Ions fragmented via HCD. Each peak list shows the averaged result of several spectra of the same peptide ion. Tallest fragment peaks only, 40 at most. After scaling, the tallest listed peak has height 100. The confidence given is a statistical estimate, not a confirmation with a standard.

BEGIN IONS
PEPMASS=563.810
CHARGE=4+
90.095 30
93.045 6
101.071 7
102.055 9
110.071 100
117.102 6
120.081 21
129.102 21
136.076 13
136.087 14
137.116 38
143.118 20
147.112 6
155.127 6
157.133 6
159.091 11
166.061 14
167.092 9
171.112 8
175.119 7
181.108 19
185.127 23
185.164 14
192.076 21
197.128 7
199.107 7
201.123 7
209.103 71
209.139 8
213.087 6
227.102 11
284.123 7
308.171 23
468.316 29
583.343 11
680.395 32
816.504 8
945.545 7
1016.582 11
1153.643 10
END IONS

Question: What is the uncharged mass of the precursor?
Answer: Applying (m/z − 1.00728) × 4 yields 2251.211 Da.

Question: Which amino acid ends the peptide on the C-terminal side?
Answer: R = arginine.

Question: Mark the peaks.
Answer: y1 185.127 | y4 468.316 | y5 583.343 | y6 680.395 | y7 816.504 | y8 945.545 | y9 1016.582 | y10 1153.643 | b2 209.103 | b3 308.171 | a2 181.108 | internal-AV-CO 143.118 | internal-AV 171.112 | internal-PD 213.087 | internal-PDA 284.123 | E immonium 102.055 | H immonium 110.071 | W immonium 159.091

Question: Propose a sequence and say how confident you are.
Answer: AHVIAGAGHWVHAEK[+8.0142]PDAVLR[+10.0083]
Probability: 99%
Could also be: none found

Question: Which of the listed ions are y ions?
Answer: y1, y4, y5, y6, y7, y8, y9 and y10.

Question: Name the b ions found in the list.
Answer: b2 and b3.